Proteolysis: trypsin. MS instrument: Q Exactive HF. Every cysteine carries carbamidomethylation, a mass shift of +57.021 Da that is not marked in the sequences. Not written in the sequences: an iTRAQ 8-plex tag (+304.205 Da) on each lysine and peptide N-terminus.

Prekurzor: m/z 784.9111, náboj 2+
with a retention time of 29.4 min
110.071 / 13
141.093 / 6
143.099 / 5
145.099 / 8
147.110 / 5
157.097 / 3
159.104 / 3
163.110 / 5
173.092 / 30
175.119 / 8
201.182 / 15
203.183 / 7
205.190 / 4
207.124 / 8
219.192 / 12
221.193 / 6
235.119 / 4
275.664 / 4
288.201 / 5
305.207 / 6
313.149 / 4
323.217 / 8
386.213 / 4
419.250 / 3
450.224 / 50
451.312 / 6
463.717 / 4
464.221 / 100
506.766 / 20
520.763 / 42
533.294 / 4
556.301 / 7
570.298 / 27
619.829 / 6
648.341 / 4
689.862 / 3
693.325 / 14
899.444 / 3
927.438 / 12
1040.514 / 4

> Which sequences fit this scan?
- NNCPHIVVGTPG	0.99

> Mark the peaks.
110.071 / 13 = imm H
141.093 / 6 = unassigned
143.099 / 5 = unassigned
145.099 / 8 = unassigned
147.110 / 5 = unassigned
157.097 / 3 = unassigned
159.104 / 3 = unassigned
163.110 / 5 = unassigned
173.092 / 30 = y2
175.119 / 8 = unassigned
201.182 / 15 = unassigned
203.183 / 7 = unassigned
205.190 / 4 = unassigned
207.124 / 8 = unassigned
219.192 / 12 = unassigned
221.193 / 6 = unassigned
235.119 / 4 = unassigned
275.664 / 4 = unassigned
288.201 / 5 = unassigned
305.207 / 6 = unassigned
313.149 / 4 = y4-H2O
323.217 / 8 = unassigned
386.213 / 4 = unassigned
419.250 / 3 = b1
450.224 / 50 = unassigned
451.312 / 6 = unassigned
463.717 / 4 = unassigned
464.221 / 100 = unassigned
506.766 / 20 = unassigned
520.763 / 42 = b6^2
533.294 / 4 = b2
556.301 / 7 = unassigned
570.298 / 27 = b7^2
619.829 / 6 = b8^2
648.341 / 4 = b9^2
689.862 / 3 = b10-H2O^2
693.325 / 14 = b3
899.444 / 3 = a5
927.438 / 12 = b5
1040.514 / 4 = b6

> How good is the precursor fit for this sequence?
The m/z should be 784.9115 in theory, so the error is -0.5 ppm.

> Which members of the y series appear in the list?
y2.